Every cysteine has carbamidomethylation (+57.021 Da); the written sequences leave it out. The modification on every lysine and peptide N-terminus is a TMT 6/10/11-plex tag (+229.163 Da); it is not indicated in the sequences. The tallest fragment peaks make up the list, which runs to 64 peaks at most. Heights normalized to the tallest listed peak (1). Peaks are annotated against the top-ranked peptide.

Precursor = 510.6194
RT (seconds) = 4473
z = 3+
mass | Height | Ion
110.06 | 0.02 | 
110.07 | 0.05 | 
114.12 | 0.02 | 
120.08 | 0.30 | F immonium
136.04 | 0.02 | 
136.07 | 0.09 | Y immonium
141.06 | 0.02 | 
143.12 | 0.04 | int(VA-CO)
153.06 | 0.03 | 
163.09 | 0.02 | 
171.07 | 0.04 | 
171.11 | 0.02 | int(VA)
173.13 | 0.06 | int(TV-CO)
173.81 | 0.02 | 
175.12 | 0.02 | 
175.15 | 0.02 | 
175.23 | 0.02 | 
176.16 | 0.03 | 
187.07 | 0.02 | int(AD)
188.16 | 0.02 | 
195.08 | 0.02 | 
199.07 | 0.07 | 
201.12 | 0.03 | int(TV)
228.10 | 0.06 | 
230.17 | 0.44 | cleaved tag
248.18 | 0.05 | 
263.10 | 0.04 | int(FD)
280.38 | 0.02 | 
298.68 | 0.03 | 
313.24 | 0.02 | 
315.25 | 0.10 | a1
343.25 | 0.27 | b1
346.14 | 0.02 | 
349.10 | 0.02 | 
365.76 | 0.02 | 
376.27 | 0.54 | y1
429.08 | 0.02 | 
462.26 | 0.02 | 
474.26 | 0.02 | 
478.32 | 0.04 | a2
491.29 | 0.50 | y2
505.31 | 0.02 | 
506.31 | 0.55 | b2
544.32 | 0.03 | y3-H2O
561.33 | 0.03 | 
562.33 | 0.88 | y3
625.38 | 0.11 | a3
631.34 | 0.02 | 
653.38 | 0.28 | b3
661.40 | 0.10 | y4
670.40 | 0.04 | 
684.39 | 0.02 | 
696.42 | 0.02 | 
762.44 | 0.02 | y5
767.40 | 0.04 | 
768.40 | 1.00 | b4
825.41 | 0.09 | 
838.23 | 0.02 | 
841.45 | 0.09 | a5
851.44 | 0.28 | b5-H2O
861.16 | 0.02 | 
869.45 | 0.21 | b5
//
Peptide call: LYFDTVADK
Probability: 99%
Modifications: only the fixed ones | Calculated mass: 1528.8543 Da | Protein's organism: Mus musculus | Residues the ladder does not order: none

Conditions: The specimen is from Mus musculus. Sample details: run type: fraction series; material: striatum; mixed conditions: vehicle + L-dopa and sitagliptin + L-dopa; fraction: fraction 05. Digestion: trypsin. Acquisition details: instrument Orbitrap Exploris 240, fragmentation HCD.